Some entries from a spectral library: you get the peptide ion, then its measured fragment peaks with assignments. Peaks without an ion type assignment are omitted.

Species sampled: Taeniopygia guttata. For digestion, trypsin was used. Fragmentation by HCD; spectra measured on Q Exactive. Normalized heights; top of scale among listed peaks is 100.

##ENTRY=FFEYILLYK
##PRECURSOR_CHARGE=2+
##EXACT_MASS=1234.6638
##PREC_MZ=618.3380
m/z (Th), RelativeIntensity, ion
86.097, 18, imm L/I
102.055, 1, imm E
120.081, 100, imm F
129.102, 5, y1-H2O
130.086, 4, y1-NH3
136.076, 4, imm Y
147.113, 7, y1
199.180, 3, internal IL-CO
227.175, 4, internal IL
249.124, 3, internal FE-CO
249.158, 2, internal YI-CO
265.119, 1, internal EY-CO
267.149, 33, a2
277.119, 3, internal FE
277.155, 3, internal YI
293.113, 3, internal EY
295.144, 9, b2
310.175, 7, y2
340.260, 1, internal ILL
388.186, 2, internal EYI-H2O
390.241, 3, internal YIL
406.197, 6, internal EYI
423.259, 5, y3
424.188, 1, b3
440.184, 1, internal FEY
503.324, 1, internal YILL
519.281, 5, internal EYIL
536.345, 5, y4
649.427, 3, y5
812.491, 5, y6
923.521, 1, y7-H2O
941.535, 8, y7
1088.601, 3, y8
How sure: 99%

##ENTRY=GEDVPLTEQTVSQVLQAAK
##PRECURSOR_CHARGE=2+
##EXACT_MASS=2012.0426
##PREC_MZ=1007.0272
m/z (Th), RelativeIntensity, ion
147.113, 10, y1
159.077, 7, a2
183.149, 20, internal PL-CO
187.071, 22, b2
187.108, 20, internal VS
211.144, 17, internal PL
218.150, 10, y2
230.114, 4, internal QT
284.087, 5, b3-H2O
289.186, 17, y3
294.181, 5, internal PLT-H2O
302.098, 100, b3
312.191, 14, internal PLT
373.171, 26, a4
400.216, 4, y4-NH3
401.166, 10, b4
417.245, 15, y4
441.233, 11, internal PLTE
530.330, 19, y5
569.293, 13, internal PLTEQ
629.400, 9, y6
670.341, 5, internal PLTEQT
712.354, 4, b7
757.455, 6, y7
797.943, 6, y15-H2O++
798.440, 9, y15-NH3++
806.949, 22, y15++
844.488, 35, y8
943.556, 16, y9
1044.603, 23, y10
1155.635, 6, y11-NH3
1172.664, 20, y11
1301.705, 20, y12
1402.754, 29, y13
1515.843, 7, y14
1612.890, 49, y15
How sure: 99%

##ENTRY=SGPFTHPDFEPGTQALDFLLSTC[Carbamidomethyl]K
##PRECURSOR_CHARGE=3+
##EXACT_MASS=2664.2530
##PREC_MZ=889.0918
m/z (Th), RelativeIntensity, ion
199.180, 10, internal LL-CO
201.124, 7, internal LS
212.104, 9, internal TQ-H2O
213.087, 7, internal PD
214.119, 8, a3
227.175, 17, internal LL
229.119, 7, internal LD
230.114, 9, internal TQ
238.119, 23, internal PGT-H2O
256.128, 13, internal PGT
263.103, 7, internal DF
307.143, 27, y2
376.184, 10, internal LDF
384.186, 23, internal PGTQ
408.190, 24, y3
455.223, 13, internal PGTQA
472.218, 7, b5-H2O
489.199, 10, internal PDFE
495.223, 61, y4
599.296, 8, a6
608.308, 38, y5
627.286, 28, b6
721.393, 19, y6
785.354, 11, b15++
839.377, 7, b8
868.462, 31, y7
983.485, 58, y8
986.433, 11, b9
1096.571, 47, y9
1115.479, 100, b10
1167.608, 39, y10
1269.549, 10, b12
1278.651, 9, y11-NH3
1352.583, 10, b13-H2O
1370.617, 7, b13
1371.617, 8, b13 iso1
How sure: 99%

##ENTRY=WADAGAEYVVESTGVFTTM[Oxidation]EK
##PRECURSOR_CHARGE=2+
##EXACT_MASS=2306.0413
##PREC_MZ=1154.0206
m/z (Th), RelativeIntensity, ion
159.091, 73, imm W
230.128, 17, a2
244.092, 14, internal DAG
258.123, 18, b2
315.129, 22, internal ADAG
329.145, 12, internal AGAE
373.150, 47, b3
416.189, 14, a4
423.192, 21, y3
444.182, 22, b4
460.239, 7, y4-CH4SO
501.208, 19, b5
524.238, 28, y4
561.290, 14, y5-CH4SO
572.248, 22, b6
625.286, 41, y5
683.275, 13, b7-H2O
701.285, 27, b7
708.360, 26, y6-CH4SO
772.353, 61, y6
871.429, 7, y7
928.443, 31, y8
963.421, 24, b9
965.488, 7, y9-CH4SO
1029.492, 33, y9
1052.517, 20, y10-CH4SO
1062.486, 7, b10
1116.524, 59, y10
1227.553, 13, y11-H2O
1245.565, 71, y11
1280.634, 53, y12-CH4SO
1344.635, 100, y12
1443.700, 56, y13
1606.753, 45, y14
1735.817, 25, y15
1799.874, 7, y17-CH4SO
1806.840, 12, y16
1863.866, 18, y17
How sure: 90%

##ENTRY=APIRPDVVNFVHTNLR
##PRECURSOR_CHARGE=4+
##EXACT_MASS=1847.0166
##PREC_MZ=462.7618
m/z (Th), RelativeIntensity, ion
141.102, 24, a2
158.092, 3, y1-NH3
169.097, 10, b2
175.119, 23, y1
213.086, 3, internal PD
214.119, 8, y5+++
234.124, 12, internal NF-CO
239.113, 3, internal HT
262.117, 7, internal NF
288.203, 7, y2
311.674, 9, y5-H2O++
312.155, 3, internal PDV
320.681, 12, y5++
367.246, 3, internal PIR
370.211, 3, y6++
375.224, 4, b7++
402.245, 10, y3
466.240, 3, internal HTNL
482.272, 10, internal IRPD
503.293, 57, y4
560.645, 3, y14+++
560.983, 4, y14+++ iso1
579.324, 26, internal PIRPD
622.345, 13, y5-H2O
623.328, 7, y5-NH3
640.352, 100, y5
650.359, 8, b6
678.392, 28, internal PIRPDV
739.422, 23, y6
749.429, 7, b7
886.481, 10, y7
1000.529, 8, y8
1109.626, 3, b10
How sure: 99%